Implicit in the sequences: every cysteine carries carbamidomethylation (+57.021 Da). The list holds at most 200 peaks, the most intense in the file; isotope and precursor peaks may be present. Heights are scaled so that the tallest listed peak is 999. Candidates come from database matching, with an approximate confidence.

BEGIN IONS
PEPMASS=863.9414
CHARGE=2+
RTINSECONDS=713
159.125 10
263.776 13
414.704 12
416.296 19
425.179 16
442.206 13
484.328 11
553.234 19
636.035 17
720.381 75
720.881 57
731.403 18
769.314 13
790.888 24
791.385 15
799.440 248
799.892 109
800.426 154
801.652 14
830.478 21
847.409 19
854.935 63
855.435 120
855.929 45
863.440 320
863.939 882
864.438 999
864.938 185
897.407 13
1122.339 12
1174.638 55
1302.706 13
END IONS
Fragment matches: precursor 2+ isotope = 864.438 | precursor 2+ = 863.939 | precursor 2+ 2nd isotope = 864.938 | precursor-NH3 2+ = 855.435 | y12 2+ = 720.381 | precursor-H2O 2+ = 854.935 | y12 2+ isotope = 720.881 | y10 = 1174.638 | b14 2+ = 790.888 | y7 = 830.478 | y3 = 416.296 | b5 = 553.234 | y6 = 731.403 | b4 = 425.179 | b14 2+ isotope = 791.385 | b7 = 769.314 | b8 = 897.407 | y11 = 1302.706
Ranking:
1. ASEHQSEKVGEEIRK: 0.99
Modified residues: none | Mass error: +2.1 ppm | Intensity explained: 72% | Bonds covered: 8 of 14 | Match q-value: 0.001 | Observed mass: 1725.868 Da | Order taken from the database: A1-E3, S6-E7, G10-E12, I13-R14

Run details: Proteins were subjected to digestion with trypsin.